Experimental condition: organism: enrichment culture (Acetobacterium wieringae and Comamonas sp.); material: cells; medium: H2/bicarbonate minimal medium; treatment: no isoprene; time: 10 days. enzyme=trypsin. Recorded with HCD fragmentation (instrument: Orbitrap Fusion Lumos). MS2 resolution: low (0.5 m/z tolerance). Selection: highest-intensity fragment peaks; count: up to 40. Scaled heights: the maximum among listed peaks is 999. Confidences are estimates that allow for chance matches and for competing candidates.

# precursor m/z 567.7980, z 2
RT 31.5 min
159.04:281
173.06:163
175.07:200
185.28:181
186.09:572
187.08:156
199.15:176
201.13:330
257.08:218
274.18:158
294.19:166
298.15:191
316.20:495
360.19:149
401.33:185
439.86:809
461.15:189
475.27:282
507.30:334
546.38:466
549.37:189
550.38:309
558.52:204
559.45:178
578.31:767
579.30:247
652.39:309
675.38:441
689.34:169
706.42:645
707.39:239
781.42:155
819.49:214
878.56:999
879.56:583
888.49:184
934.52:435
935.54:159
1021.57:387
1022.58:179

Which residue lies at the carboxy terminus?
It is arginine (R).

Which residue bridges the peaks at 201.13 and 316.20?
gap=115.07; residue=aspartate (D); residue mass=115.03

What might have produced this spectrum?
LSDLQAFANR
Certainty: very strong

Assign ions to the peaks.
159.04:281 ?
173.06:163 a2
175.07:200 y1
185.28:181 ?
186.09:572 ?
187.08:156 ?
199.15:176 ?
201.13:330 b2
257.08:218 ?
274.18:158 ?
294.19:166 ?
298.15:191 b3-H2O
316.20:495 b3
360.19:149 y3
401.33:185 a4
439.86:809 ?
461.15:189 ?
475.27:282 ?
507.30:334 y4
546.38:466 ?
549.37:189 ?
550.38:309 ?
558.52:204 ?
559.45:178 ?
578.31:767 y5
579.30:247 y5+i
652.39:309 ?
675.38:441 ?
689.34:169 y6-NH3
706.42:645 y6
707.39:239 y6+i
781.42:155 ?
819.49:214 y7
878.56:999 ?
879.56:583 ?
888.49:184 ?
934.52:435 y8
935.54:159 y8+i
1021.57:387 y9
1022.58:179 y9+i

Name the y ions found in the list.
y1, y3, y4, y5, y6, y7, y8 and y9.